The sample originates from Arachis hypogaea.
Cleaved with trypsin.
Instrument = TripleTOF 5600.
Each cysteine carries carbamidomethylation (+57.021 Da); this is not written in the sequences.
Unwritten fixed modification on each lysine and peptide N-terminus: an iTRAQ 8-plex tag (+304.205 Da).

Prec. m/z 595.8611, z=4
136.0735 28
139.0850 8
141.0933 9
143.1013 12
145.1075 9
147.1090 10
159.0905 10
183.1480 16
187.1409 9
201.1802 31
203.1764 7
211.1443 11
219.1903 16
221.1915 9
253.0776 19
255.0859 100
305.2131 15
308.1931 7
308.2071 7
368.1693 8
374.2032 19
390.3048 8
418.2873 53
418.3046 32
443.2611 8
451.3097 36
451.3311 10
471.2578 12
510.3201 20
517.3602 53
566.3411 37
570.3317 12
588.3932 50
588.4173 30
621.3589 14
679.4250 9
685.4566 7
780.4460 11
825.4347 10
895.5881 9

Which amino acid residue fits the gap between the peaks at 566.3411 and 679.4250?
Gap of 113.0839 observed, consistent with residue mass 113.0841 for leucine or isoleucine (L/I).

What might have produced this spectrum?
LVAPPLYVLTTQTLDK [0.99]

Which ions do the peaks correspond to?
517.3602 b2 | 588.3932 b3 | 566.3411 y2 | 451.3097 y1 | 418.3046 b1 | 136.0735 imm. Y | 374.2032 internal-PLY | 305.2131 intact tag | 471.2578 internal-PPLY | 679.4250 y3 | 895.5881 b6 | 390.3048 a1 | 308.1931 internal-PPL | 685.4566 b4

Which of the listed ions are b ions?
b1, b2, b3, b4 and b6.